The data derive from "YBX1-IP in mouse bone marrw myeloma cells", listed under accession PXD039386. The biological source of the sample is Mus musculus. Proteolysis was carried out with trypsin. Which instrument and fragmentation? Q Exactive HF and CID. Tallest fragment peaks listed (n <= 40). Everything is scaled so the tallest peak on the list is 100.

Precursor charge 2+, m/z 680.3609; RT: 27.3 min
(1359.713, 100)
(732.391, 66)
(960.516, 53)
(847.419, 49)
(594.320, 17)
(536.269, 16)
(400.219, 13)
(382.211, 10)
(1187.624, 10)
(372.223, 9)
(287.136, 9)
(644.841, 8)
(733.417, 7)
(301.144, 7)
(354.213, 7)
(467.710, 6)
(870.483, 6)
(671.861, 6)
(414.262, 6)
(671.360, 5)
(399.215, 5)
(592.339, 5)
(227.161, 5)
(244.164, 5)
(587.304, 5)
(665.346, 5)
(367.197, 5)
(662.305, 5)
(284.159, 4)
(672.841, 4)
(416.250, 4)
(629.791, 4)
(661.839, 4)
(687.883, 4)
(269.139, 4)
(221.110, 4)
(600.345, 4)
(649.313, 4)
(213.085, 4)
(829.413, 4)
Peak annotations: 399.215 y3 +SHR, 536.269 y4 +H, 732.391 y6 +PV, 847.419 y7 +D, 960.516 y8 +I, 1187.624 y11 +GGI, 594.320 y11^2, 644.841 y12^2 +T, 287.136 b4, 400.219 b5 +I, 829.413 y7-18, 382.211 b5-18, 372.223 a5, 671.360 precursor-18^2, 1359.713 precursor, 213.085 DP internal, 671.861 precursor-18^2 isotope
Peptide call: ATGGIIDPVHSHR
Confidence in the match: 99%
Modified residues: none | Elemental formula: C58H94N20O18 | Precursor error: +1.3 ppm | Explained intensity: 77% | Neutral mass: 1358.707 Da | Peptide ends: one end was not made by the enzyme | Residues the ladder does not order: P8-V9, S11-R13